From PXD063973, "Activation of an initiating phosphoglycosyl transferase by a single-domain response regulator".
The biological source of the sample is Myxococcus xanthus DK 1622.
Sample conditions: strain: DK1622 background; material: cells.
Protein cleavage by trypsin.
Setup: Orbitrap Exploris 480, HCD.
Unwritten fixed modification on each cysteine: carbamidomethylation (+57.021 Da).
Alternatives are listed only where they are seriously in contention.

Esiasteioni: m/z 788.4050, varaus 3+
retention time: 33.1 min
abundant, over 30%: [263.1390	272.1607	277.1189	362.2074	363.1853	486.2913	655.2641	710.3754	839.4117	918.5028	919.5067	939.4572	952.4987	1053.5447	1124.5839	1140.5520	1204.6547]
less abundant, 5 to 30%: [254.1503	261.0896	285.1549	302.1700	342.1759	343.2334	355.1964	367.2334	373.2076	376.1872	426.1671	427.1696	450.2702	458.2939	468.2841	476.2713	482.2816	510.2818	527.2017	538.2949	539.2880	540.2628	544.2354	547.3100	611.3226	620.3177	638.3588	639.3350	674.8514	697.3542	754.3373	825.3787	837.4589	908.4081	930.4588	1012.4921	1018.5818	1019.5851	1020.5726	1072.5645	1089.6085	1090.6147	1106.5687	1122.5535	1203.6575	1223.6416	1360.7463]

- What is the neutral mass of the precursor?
  2362.193 Da, found by subtracting 1.00728 from the m/z and multiplying the difference by 3.

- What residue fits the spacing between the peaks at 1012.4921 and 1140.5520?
  The gap comes to 128.0599. The residue that fits is glutamine (Q), residue mass 128.0586.

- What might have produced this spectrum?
  LASLTPADGGEQVATLEYAISEK
Assignment confidence: very high

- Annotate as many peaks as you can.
  363.1853 (y3) | 476.2713 (y4) | 547.3100 (y5) | 710.3754 (y6) | 839.4117 (y7) | 952.4987 (y8) | 1053.5447 (y9) | 1124.5839 (y10) | 1223.6416 (y11) | 939.4572 (y18^2) | 272.1607 (b3) | 486.2913 (b5) | 1012.4921 (b11) | 1140.5520 (b12) | 1106.5687 (y10-18) | 930.4588 (y18-18^2) | 254.1503 (b3-18) | 367.2334 (b4-18) | 468.2841 (b5-18) | 1122.5535 (b12-18) | 458.2939 (a5) | 302.1700 (SLT internal) | 373.2076 (ASLT internal)

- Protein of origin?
  Lipoprotein (MXAN_1539, Q1DC33), residues 211 to 233.

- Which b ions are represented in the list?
  b3, b5, b11 and b12.

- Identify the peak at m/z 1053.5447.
  m/z 1053.5447, ion y9, the last 9 residues (TLEYAISEK), charge 1+.

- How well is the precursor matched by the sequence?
  The calculated m/z comes out at 788.4041, for an error of +1.2 ppm.